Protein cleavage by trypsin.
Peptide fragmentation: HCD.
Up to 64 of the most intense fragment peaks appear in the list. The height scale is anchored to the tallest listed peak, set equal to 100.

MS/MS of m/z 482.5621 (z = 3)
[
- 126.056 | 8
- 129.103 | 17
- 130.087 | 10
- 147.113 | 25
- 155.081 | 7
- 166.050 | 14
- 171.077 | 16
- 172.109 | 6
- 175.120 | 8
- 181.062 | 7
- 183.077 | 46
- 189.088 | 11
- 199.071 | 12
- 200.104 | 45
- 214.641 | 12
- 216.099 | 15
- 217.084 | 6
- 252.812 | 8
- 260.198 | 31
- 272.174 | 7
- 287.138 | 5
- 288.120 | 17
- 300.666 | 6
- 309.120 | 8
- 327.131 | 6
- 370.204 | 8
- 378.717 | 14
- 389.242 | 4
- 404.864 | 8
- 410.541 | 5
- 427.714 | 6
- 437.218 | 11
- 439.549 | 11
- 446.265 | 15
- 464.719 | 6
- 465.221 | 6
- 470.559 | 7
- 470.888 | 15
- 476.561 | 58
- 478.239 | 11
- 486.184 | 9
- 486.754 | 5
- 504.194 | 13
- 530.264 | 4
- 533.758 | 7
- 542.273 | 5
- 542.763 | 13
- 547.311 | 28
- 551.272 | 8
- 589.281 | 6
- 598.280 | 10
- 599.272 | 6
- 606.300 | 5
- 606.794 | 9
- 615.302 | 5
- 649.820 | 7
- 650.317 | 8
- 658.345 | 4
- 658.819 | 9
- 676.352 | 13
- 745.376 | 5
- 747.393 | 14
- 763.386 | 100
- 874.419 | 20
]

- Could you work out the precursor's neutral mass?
  1444.664 Da, obtained as 3 × (m/z − 1.00728).

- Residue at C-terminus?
  It is arginine (R).

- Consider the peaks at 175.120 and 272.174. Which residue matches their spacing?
  It works out to 97.054, which fits proline (P) (residue mass 97.053).

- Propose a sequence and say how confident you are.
  1) ESQETDRGDRPR (prob. 99%)

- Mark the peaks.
  - precursor-H2O+++, 476.56
- y6++, 378.72
- y9-NH3++, 542.76
- y3++, 214.64
- b2-H2O+, 199.07
- y8-NH3++, 478.24
- a2+, 189.09
- y11+++, 439.55
- y11++, 658.82
- y10-NH3++, 606.79
- y11-NH3++, 650.32
- y9++, 551.27
- y6-NH3++, 370.20
- y1+, 175.12
- y2+, 272.17
- y11-H2O++, 649.82
- y7-NH3++, 427.71
- b3-H2O+, 327.13
- y5++, 300.67
- b2+, 217.08
- y10++, 615.30
- y9-H2O++, 542.27
- y10-H2O++, 606.30
- y10+++, 410.54
- y8++, 486.75